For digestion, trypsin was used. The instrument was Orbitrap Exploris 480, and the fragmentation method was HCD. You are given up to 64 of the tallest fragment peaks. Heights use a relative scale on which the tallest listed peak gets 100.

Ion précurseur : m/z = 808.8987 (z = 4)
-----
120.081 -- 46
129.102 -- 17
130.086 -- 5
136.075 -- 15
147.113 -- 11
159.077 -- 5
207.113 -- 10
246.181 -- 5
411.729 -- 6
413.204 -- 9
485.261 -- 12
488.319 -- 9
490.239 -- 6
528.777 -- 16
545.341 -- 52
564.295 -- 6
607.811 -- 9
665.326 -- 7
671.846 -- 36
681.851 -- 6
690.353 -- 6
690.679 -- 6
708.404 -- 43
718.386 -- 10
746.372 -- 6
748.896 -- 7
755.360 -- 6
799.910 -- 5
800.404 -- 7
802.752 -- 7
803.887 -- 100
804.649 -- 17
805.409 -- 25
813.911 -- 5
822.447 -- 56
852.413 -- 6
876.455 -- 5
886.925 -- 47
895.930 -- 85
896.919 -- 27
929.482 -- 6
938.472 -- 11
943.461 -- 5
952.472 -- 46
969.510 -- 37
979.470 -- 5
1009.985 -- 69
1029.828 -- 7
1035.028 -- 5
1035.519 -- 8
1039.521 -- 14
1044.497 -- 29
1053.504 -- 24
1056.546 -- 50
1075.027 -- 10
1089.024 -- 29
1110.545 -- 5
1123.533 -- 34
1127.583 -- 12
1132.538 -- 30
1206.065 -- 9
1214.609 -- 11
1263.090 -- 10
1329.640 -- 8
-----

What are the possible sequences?
AYRDIVSACAGVREDPSLDSASFNYGGGKVK - 99%

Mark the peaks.
120.081 -> imm(F), 129.102 -> y1-H2O, 130.086 -> y1-NH3, 136.075 -> imm(Y), 147.113 -> y1, 159.077 -> internal SA, 207.113 -> a2, 246.181 -> y2, 411.729 -> y8++, 413.204 -> internal DPSL, 485.261 -> y9++, 488.319 -> y5, 490.239 -> b9++, 528.777 -> y10++, 545.341 -> y6, 564.295 -> y11++, 607.811 -> y12++, 665.326 -> y13++, 681.851 -> b13++, 708.404 -> y7, 718.386 -> b6, 746.372 -> b14++, 755.360 -> b22+++, 803.887 -> b15++, 804.649 -> parent-NH3++++, 813.911 -> y16++, 822.447 -> y8, 852.413 -> b16++, 876.455 -> b8, 886.925 -> b17-H2O++, 895.930 -> b17++, 943.461 -> b18-H2O++, 952.472 -> b18++, 969.510 -> y9, 979.470 -> b9, 1009.985 -> b19++, 1039.521 -> y10-NH3, 1044.497 -> b20-H2O++, 1053.504 -> b20++, 1056.546 -> y10, 1089.024 -> b21++, 1123.533 -> b22-H2O++, 1127.583 -> y11, 1132.538 -> b22++, 1206.065 -> b23++, 1214.609 -> y12, 1263.090 -> b24++, 1329.640 -> y13

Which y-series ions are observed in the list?
y1, y2, y5, y6, y7, y8, y9, y10, y11, y12, y13 and y16.

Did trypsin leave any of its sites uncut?
3 missed: after R3, R13 and K29.